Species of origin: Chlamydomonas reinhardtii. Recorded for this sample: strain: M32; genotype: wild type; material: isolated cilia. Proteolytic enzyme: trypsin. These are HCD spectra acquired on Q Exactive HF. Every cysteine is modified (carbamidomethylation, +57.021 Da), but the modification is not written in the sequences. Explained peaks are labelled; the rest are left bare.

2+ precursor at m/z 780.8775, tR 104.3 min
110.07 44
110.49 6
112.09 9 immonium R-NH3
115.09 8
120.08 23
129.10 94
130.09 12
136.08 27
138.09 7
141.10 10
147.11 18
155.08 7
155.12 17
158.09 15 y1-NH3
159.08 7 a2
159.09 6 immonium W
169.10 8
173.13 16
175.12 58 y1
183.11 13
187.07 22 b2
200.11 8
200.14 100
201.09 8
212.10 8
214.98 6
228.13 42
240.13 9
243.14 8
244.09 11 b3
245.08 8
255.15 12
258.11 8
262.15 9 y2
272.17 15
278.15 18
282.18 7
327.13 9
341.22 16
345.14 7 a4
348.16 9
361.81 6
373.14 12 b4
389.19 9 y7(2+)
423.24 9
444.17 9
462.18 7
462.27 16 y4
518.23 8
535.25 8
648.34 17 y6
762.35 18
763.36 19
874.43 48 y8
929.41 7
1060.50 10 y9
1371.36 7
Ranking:
  ADGEKWPEADTVSR (0.99)
Mass error: +12.1 ppm
Bonds covered: 10 of 13
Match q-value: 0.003
Source protein: Central pair complex 1 (CPC1, Q6J4H1)
Organism: Chlamydomonas reinhardtii
Measured neutral mass: 1559.740 Da
Cleavage: one end was not made by the enzyme
Residues whose order the peaks leave open: A1-D2, A9-D10, T11-V12